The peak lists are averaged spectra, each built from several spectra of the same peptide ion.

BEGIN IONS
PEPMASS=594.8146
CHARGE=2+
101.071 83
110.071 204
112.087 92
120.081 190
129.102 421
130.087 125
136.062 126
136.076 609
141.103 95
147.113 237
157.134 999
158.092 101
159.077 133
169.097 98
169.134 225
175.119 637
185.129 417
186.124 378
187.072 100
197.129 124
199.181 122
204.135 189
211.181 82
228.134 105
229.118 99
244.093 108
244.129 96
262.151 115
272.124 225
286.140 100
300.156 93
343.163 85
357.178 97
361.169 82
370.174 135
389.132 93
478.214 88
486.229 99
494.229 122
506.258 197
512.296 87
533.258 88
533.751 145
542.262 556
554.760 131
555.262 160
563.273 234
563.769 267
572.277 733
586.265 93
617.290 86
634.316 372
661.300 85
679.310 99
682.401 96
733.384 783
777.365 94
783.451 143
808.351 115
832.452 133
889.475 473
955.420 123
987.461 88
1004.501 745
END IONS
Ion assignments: y1 (175.119), y4 (506.258), y5 (634.316), y6 (733.384), y7 (832.452), y8 (889.475), y9 (1004.501), b2 (185.129), b3 (300.156), b4 (357.178), y1-NH3 (158.092), y5-NH3 (617.290), a2 (157.134), int DGV (272.124), int LDG (286.140), imm Q (101.071), imm R-NH3 (112.087)
What it could be:
#1 ALDGVVQTTER: 99%
Matched intensity: 41%
Cleavages seen: 7 of 10
Protein: Polyamine aminopropyltransferase (speE, P09158)
Organism: Escherichia coli
Order taken from the database: A1-L2, T8-E10

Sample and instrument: Sampled organism(s): Escherichia coli. How were the ions fragmented? By HCD.